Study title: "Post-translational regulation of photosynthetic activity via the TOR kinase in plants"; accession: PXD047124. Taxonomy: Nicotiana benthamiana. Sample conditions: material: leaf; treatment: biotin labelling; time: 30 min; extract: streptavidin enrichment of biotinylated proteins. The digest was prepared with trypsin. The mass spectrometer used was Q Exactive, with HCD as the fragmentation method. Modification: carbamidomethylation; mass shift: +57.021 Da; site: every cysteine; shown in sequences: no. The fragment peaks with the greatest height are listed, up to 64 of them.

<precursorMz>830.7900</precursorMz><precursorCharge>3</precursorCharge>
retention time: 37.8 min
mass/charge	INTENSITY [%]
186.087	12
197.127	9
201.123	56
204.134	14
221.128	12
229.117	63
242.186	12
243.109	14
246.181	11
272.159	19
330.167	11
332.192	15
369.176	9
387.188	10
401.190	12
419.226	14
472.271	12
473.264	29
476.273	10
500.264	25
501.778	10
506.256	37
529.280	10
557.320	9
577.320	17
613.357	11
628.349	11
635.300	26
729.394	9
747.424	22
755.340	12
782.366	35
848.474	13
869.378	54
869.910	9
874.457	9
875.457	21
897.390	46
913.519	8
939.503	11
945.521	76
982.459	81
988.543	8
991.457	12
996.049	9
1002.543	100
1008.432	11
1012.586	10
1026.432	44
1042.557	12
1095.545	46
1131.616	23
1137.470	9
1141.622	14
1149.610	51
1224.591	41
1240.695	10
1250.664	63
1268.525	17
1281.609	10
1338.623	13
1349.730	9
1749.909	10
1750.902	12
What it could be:
* VETGVLKPGM[Oxidation]LVTFGPTGLTTEVK | confident, 98%
Modifications: oxidation on M10
Explained intensity: 47%
Bonds covered: 13 of 23
Order not shown by the fragments: V1-E2, V5-L11, G18-L19, T21-E22, V23-K24
Peak labels: [(201.123, "a2"), (229.117, "b2"), (242.186, "int. LK"), (246.181, "y2"), (272.159, "int. TGL"), (330.167, "b3"), (369.176, "b4-H2O"), (387.188, "b4"), (473.264, "y9²⁺"), (476.273, "y4"), (501.778, "y10²⁺"), (506.256, "b10-NH3²⁺"), (577.320, "y5"), (747.424, "y7"), (848.474, "y8"), (945.521, "y9"), (1002.543, "y10"), (1131.616, "y22²⁺"), (1141.622, "b11"), (1149.610, "y11"), (1240.695, "b12"), (1250.664, "y12"), (1349.730, "y13")]